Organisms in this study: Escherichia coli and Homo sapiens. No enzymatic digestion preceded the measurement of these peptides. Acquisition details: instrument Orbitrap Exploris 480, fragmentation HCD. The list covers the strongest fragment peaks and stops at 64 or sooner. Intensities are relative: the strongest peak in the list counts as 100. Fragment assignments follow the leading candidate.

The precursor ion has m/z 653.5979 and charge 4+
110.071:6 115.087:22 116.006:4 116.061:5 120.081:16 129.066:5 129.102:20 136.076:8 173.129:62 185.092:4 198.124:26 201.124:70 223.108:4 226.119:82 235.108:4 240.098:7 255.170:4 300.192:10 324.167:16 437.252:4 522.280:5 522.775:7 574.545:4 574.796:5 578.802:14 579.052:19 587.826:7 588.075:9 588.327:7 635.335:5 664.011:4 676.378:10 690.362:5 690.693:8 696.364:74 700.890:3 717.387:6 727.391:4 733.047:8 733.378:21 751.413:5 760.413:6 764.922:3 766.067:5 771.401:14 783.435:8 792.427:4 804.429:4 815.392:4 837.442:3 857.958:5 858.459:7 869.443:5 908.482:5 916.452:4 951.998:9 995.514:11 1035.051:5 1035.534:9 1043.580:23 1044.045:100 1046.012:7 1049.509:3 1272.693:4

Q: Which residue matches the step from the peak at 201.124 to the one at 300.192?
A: The spacing comes out at 99.068. That corresponds to valine (V), residue mass 99.068.

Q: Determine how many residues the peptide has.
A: 24 amino acid residues.

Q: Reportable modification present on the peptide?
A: No.

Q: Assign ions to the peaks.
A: 173.129 = a2, 185.092 = internal PS, 198.124 = internal PQ-28, 201.124 = b2, 226.119 = internal PQ, 300.192 = b3, 522.280 = y9(2+), 578.802 = y21(4+), 579.052 = y21(4+) iso1, 664.011 = y18(3+), 696.364 = y19(3+), 700.890 = y12(2+), 717.387 = y6, 764.922 = y13(2+), 771.401 = y21(3+), 804.429 = y22(3+), 857.958 = y15(2+), 858.459 = y15(2+) iso1, 908.482 = y16(2+), 951.998 = y17(2+), 995.514 = y18(2+), 1035.534 = y19-17(2+), 1044.045 = y19(2+), 1272.693 = y11

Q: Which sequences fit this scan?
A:
1) SLVPQPSSTGEQKTKPTQNSVREL (confidence 99%)